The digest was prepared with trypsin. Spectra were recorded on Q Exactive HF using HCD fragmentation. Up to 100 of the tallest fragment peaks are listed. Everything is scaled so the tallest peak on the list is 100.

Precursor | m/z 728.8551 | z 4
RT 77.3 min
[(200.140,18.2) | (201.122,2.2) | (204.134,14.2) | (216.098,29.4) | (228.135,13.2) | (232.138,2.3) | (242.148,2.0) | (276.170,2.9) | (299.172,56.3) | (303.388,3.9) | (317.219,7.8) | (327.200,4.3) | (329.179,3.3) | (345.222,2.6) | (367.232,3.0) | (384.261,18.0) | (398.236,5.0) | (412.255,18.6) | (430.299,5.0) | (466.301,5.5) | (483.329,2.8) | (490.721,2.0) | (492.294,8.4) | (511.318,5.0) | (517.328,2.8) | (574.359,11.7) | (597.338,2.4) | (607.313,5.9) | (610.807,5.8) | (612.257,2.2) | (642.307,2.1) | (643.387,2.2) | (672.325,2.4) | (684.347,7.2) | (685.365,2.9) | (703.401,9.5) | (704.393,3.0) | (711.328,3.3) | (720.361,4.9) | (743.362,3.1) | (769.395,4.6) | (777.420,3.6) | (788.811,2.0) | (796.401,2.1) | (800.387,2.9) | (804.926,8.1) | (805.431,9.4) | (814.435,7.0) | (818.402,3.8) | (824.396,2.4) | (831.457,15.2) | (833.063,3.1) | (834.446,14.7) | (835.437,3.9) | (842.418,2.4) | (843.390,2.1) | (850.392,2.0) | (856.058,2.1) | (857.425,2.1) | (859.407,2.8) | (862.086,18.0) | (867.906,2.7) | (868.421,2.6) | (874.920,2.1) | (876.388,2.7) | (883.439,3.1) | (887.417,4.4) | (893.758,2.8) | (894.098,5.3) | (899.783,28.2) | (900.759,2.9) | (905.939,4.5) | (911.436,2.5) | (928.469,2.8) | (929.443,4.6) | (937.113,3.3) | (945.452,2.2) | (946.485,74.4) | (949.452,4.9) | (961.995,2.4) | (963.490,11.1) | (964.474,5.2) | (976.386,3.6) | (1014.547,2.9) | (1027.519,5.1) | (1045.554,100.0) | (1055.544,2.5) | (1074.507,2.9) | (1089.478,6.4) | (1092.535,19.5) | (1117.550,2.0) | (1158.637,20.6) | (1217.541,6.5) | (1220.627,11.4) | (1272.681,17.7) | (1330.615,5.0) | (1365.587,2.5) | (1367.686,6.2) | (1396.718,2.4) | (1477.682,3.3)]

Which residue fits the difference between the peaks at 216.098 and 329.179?
Observed 113.081, residue mass 113.084, matched to leucine or isoleucine (L/I).

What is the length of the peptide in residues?
Number of residues: 27.

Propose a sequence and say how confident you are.
SQLSGREEQSSDAGLFKEEGGLDFLGR
How sure: 0.99

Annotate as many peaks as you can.
m/z 232.138: y2
m/z 345.222: y3
m/z 492.294: y4
m/z 607.313: y5
m/z 777.420: y7
m/z 834.446: y8
m/z 963.490: y9
m/z 1092.535: y10
m/z 1220.627: y11
m/z 610.807: y11^2
m/z 1367.686: y12
m/z 684.347: y12^2
m/z 769.395: y14^2
m/z 804.926: y15^2
m/z 905.939: y17^2
m/z 949.452: y18^2
m/z 833.063: y23^3
m/z 862.086: y24^3
m/z 899.783: y25^3
m/z 216.098: b2
m/z 329.179: b3
m/z 887.417: b8
m/z 1074.507: y10-H2O
m/z 796.401: y15-NH3^2
m/z 228.135: internal GGL
m/z 242.148: internal AGL
m/z 805.431: y15^2 iso1

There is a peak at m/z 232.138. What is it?
The ion y2 gives the peak at m/z 232.138; it corresponds to the last 2 residues (GR), charge 1+.